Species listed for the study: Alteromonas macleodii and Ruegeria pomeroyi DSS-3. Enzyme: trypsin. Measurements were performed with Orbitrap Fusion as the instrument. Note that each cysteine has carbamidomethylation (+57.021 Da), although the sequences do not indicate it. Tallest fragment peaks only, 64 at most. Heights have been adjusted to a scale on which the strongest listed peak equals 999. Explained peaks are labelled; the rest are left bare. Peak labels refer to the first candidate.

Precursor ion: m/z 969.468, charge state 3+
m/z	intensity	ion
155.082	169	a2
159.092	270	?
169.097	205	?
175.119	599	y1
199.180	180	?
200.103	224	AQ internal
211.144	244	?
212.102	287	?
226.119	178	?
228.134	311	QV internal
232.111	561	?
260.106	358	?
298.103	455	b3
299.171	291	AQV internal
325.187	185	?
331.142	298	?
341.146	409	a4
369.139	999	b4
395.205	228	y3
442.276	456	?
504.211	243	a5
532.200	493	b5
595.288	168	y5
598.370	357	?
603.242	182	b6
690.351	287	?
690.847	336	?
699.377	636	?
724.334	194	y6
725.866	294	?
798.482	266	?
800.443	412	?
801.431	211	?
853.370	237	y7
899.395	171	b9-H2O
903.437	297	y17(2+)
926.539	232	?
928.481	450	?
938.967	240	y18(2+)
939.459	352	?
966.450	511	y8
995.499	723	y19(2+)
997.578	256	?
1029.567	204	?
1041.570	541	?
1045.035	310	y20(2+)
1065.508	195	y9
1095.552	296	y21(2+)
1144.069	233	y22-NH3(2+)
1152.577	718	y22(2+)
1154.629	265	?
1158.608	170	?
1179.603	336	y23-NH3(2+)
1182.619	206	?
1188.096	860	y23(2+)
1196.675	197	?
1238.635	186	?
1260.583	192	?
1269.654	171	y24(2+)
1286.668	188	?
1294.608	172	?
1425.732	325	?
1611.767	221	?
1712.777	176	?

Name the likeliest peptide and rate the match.
[Gln->pyro-Glu]-QADAYANTVLAGARGEAAQVLEEAEGYR (very strong, 99%)
Further peaks fit a co-eluting peptide: ALDMLSLERPAIDWVAQAQSLGVPAVR, 3+, precursor 969.52. Ions: y4 442.276, y6 598.370, y8 798.482, y9 926.539, y10 997.578, y12 1196.675, b13 1425.732